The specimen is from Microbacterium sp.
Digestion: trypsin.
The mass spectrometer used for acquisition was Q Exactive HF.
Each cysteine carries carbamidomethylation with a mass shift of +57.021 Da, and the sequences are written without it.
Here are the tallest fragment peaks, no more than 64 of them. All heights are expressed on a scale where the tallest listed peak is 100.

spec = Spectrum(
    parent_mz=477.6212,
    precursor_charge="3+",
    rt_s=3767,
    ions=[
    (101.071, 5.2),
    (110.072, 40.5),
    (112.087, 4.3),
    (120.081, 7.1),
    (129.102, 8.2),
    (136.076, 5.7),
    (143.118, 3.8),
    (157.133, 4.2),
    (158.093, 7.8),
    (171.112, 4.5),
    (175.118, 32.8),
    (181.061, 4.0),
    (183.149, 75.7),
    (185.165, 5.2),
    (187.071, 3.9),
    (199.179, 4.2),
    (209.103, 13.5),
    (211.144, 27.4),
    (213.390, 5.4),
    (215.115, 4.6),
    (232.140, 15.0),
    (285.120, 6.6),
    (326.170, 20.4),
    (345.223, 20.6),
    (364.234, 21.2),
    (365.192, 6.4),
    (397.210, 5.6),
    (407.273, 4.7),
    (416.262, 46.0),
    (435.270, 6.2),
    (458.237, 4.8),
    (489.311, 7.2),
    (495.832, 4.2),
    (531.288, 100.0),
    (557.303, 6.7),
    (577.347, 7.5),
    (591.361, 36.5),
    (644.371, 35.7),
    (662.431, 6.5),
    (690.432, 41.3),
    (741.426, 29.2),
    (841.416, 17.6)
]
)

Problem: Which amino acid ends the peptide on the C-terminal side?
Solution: R, that is, arginine.

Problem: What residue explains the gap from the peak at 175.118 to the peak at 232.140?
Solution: Delta = 57.022; match: glycine (G) (residue mass 57.021).

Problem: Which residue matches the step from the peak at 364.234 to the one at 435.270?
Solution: The gap is 71.036, which matches alanine (A), residue mass 71.037.

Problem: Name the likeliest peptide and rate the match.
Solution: LLHAVGVPLDALGR
Confidence in the match: 99%
Also possible: none found

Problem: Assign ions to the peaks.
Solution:
- y(5)+, 531.288
- internal PL-CO, 183.149
- y(4)+, 416.262
- b(7)+, 690.432
- imm. H, 110.072
- b(6)+, 591.361
- y(6)+, 644.371
- y(1)+, 175.118
- y(7)+, 741.426
- internal PL, 211.144
- b(3)+, 364.234
- y(3)+, 345.223
- internal PLD, 326.170
- y(2)+, 232.140
- internal HA, 209.103
- y(1)-NH3+, 158.093
- a(7)+, 662.431
- internal HAVG, 365.192
- b(4)+, 435.270
- internal PLDA, 397.210
- a(4)+, 407.273
- y(2)-NH3+, 215.115
- internal AV, 171.112
- imm. R-NH3, 112.087
- a(2)+, 199.179
- internal DA, 187.071
- internal AV-CO, 143.118

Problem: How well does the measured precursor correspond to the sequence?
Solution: From the calculated m/z, 477.6208, an error of +0.9 ppm follows.

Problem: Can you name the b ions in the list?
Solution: b3, b4, b6 and b7.